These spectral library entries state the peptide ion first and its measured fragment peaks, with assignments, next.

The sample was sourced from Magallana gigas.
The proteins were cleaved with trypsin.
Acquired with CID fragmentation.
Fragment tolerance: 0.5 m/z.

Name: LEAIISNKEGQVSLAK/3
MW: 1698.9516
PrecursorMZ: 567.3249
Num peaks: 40
215.23 5
232.16 5
243.10 7 b2
314.14 6
399.27 4 a4
418.35 2
427.21 5 b4
464.79 5
499.62 3
500.51 2
517.03 2
521.60 1
537.20 8 y10(2+)
537.94 2
540.31 4 b5
541.28 2 b5 M+1
548.68 3
549.73 16
554.53 3
555.62 6
557.41 4
558.11 7
558.88 13
580.93 13 y11(2+)
581.53 3
627.54 2
628.72 1
637.59 51 y12(2+)
694.00 15 y13(2+)
694.63 6
702.35 3 y7
703.64 1
720.42 2
721.12 3
729.67 100 y14(2+)
731.16 2
794.21 9 y15(2+)
845.37 2
894.65 2
946.42 2
ID confidence: 0.99

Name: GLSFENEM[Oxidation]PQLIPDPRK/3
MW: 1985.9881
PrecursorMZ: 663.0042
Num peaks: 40
306.87 16 y5(2+)
363.50 8 y6(2+)
400.37 14 y3
532.43 15 y9(2+)
577.71 11 y14(3+)
594.46 7 y5-H2O
595.17 6
600.26 30
600.93 39
605.85 12 y10(2+)
606.65 80
612.41 17 y5
613.48 5 y5 M+1
622.54 7
631.16 7
632.17 10 b11(2+)
636.45 10
640.89 5
642.08 14
645.64 16
646.82 5
648.18 10 b6
651.71 49
653.92 10
654.59 15
679.53 5 b12-H2O(2+)
727.72 54 y12(2+)
728.64 9
783.15 12 y13-H2O(2+)
792.23 80 y13(2+)
793.10 14
801.83 6
839.62 9
865.77 47 y14(2+)
866.58 10
880.13 5
899.48 18
900.23 30
909.31 100 y15(2+)
910.06 23
ID confidence: 0.99

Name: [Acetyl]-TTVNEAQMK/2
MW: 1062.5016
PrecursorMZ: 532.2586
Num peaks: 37
175.16 2
227.16 1
258.15 1
278.22 8 y2
286.05 2
326.16 4 b3-H2O
344.17 8 b3
357.40 1
385.26 1
406.32 9 y3
440.28 2
452.35 1
457.68 1
458.38 1
460.76 11 y8(2+)
477.34 5 y4
479.39 1
488.44 1
496.33 3
497.29 3
501.35 5
505.84 5
510.20 1
514.38 100
515.44 4
519.88 2
522.69 7
523.42 30 precursor-H2O(2+)
587.36 5 b5
606.34 4 y5
658.21 12 b6
703.47 1
720.37 28 y6
786.27 6 b7
787.49 1
819.42 3 y7
917.26 6 b8
ID confidence: 0.99

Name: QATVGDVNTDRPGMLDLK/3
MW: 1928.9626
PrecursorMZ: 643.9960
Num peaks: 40
260.23 13 y2
358.33 3
365.13 4
383.24 7 b4-NH3
465.37 3 y8(2+)
544.08 5
548.87 3
554.41 9 b6-H2O
577.84 3 y16(3+)
604.96 5
610.94 12
615.35 3
616.60 4
621.76 8
625.50 7
626.33 9
630.49 13 y11(2+)
632.33 60
634.81 15
670.56 4
679.96 27 y12(2+)
694.69 5
695.82 5
737.45 10 y13(2+)
766.01 99 y14(2+)
786.65 5
787.52 4
815.60 10 y15(2+)
817.82 3
827.00 100 b16-H2O(2+)
835.35 3
836.16 7 b16(2+)
843.86 3
844.68 5
866.07 26 y16(2+)
871.82 4
883.45 8 b17-H2O(2+)
901.18 8
983.63 3
1099.50 4
ID confidence: 0.99